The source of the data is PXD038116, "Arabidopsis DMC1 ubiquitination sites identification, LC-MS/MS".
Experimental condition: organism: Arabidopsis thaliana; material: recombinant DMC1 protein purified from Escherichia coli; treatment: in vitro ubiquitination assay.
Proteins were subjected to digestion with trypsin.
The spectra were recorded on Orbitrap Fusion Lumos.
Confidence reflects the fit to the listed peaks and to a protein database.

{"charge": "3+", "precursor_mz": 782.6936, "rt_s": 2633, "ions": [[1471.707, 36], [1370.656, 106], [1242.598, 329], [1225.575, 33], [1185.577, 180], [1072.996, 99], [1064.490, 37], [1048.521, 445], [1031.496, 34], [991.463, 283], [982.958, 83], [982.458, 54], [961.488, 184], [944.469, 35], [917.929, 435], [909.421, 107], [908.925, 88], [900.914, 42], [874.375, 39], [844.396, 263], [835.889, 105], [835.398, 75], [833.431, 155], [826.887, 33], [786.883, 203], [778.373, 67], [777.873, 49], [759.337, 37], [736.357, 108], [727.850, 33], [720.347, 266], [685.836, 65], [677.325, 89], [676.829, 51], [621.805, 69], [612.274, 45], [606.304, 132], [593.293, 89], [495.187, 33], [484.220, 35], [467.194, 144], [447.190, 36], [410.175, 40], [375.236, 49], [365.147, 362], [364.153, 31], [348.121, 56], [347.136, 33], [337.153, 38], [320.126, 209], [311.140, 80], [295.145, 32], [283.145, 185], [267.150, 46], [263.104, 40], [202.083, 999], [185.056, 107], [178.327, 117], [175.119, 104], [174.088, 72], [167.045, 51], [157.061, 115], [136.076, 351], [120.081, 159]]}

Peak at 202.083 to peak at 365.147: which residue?
Gap 163.064: tyrosine (Y), residue mass 163.063.

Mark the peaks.
- y1 +R, 175.119
- y3 +TV, 375.236
- y5 +GC[+71.0371], 606.304
- y6 +N, 720.347
- y7 +I, 833.431
- y8 +Q, 961.488
- y9 +S, 1048.521
- y10 +H, 1185.577
- y10^2+, 593.293
- y11 +G, 1242.598
- y11^2+, 621.805
- y12 +Q, 1370.656
- y12^2+, 685.836
- y13 +T, 1471.707
- y13^2+, 736.357
- y14^2+ +T, 786.883
- y15^2+ +D, 844.396
- y16^2+ +F, 917.929
- y17^2+ +F, 991.463
- y18^2+ +Y, 1072.996
- b2 +SN, 202.083
- b3 +Y, 365.147
- y5-17^2+, 295.145
- y8-17, 944.469
- y9-17, 1031.496
- y11-17, 1225.575
- y12-18^2+, 676.829
- y12-17^2+, 677.325
- y13-17^2+, 727.850
- y14-18^2+, 777.873
- y14-17^2+, 778.373
- y15-18^2+, 835.398
- y15-17^2+, 835.889
- y16-18^2+, 908.925
- y16-17^2+, 909.421
- y17-18^2+, 982.458
- y17-17^2+, 982.958
- y18-17^2+, 1064.490
- b2-17, 185.056
- b3-18, 347.136
- b3-17, 348.121
- b4-17, 495.187
- a2, 174.088
- a3, 337.153
- internal-FD, 263.104
- internal-YF-28, 283.145
- internal-YF, 311.140
- internal-FDT, 364.153
- internal-QGHS, 410.175
- immonium F, 120.081
- immonium Y, 136.076

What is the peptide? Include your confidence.
#1 SNYFFDTTQGHSQINGC[+71.0371]TVR (99%)

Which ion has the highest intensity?
m/z 202.083, ion b2, the first 2 residues (SN), charge 1+.